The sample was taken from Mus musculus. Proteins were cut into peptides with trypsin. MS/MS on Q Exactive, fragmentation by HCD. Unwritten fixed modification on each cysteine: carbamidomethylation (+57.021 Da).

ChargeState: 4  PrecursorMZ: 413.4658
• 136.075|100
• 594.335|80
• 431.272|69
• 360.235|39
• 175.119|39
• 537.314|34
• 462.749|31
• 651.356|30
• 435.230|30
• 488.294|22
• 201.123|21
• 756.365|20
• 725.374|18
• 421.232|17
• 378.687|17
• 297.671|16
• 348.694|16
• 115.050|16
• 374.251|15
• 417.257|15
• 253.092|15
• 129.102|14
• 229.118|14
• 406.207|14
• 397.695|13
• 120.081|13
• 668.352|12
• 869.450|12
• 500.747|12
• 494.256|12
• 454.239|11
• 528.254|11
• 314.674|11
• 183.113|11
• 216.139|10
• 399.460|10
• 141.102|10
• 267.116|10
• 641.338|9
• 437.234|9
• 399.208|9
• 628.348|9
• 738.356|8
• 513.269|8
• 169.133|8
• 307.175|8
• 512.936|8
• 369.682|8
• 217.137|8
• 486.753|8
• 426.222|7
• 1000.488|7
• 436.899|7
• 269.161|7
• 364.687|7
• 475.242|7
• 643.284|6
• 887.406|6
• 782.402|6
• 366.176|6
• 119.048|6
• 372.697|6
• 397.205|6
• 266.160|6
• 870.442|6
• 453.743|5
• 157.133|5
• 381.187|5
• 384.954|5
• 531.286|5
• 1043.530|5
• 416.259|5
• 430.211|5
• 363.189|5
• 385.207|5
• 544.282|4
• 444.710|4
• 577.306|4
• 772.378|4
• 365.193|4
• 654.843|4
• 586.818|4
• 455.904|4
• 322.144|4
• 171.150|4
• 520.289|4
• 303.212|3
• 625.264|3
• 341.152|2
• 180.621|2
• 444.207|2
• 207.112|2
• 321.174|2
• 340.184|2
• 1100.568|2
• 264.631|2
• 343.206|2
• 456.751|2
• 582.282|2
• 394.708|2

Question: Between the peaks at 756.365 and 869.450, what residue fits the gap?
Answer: Gap: 113.085 | Match: leucine or isoleucine (L/I) | Residue mass: 113.084

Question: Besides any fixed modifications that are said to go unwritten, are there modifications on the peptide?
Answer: Yes. On the peptide: a diglycine remnant of ubiquitin on K11.

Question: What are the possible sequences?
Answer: LDHKFDLMYAK(+114.04)R, probability 99%

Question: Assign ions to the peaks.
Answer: [(175.119, "y1"), (417.257, "y2"), (488.294, "y3"), (651.356, "y4"), (782.402, "y5"), (229.118, "b2"), (366.176, "b3"), (641.338, "b5"), (321.174, "b5 2+"), (756.365, "b6"), (378.687, "b6 2+"), (869.450, "b7"), (435.230, "b7 2+"), (1000.488, "b8"), (500.747, "b8 2+"), (582.282, "b9 2+"), (738.356, "b6-H2O"), (369.682, "b6-H2O 2+"), (426.222, "b7-H2O 2+"), (201.123, "a2"), (381.187, "internal-DHK"), (528.254, "internal-DHKF"), (120.081, "immonium F"), (136.075, "immonium Y")]